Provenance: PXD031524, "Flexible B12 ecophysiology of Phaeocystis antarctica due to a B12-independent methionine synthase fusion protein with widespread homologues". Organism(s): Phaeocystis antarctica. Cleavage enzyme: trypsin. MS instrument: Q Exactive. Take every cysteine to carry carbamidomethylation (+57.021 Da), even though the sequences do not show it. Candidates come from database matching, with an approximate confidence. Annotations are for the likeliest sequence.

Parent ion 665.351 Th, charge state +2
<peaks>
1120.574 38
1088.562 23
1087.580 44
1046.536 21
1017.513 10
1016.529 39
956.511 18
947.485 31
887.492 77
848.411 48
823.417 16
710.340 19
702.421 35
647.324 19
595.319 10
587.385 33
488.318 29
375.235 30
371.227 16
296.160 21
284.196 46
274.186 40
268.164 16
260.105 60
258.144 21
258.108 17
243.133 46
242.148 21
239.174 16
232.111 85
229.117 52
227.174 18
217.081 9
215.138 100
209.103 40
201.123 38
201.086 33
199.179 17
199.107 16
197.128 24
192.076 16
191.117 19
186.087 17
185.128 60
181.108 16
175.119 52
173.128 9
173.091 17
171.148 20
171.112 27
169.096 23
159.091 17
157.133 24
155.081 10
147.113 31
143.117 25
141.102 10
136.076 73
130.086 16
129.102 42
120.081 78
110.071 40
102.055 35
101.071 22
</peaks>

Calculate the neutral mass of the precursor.
The neutral mass is 1328.687 Da, from (m/z − 1.00728) × 2.

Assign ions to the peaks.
[(175.119, "y1"), (375.235, "y3"), (488.318, "y4"), (587.385, "y5"), (702.421, "y6"), (887.492, "y8"), (1016.529, "y9"), (1087.580, "y10"), (243.133, "b2"), (296.160, "b3-H2O"), (102.055, "a1"), (215.138, "a2"), (258.108, "internal AEG"), (101.071, "imm Q")]

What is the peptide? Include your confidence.
ELAEGQDVLSLR [very strong, 99%]

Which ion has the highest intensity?
Ion: a2. m/z: 215.138. Corresponds to the first 2 residues (EL), charge 1+, minus CO.

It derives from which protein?
HTH La-type RNA-binding domain-containing protein (PANT1444_LOCUS14113, A0A7S0F0H5), residues 301 to 312.

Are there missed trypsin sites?
Zero.

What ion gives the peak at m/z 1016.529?
m/z 1016.529 is labelled y9, which refers to the last 9 residues (EGQDVLSLR), charge 1+.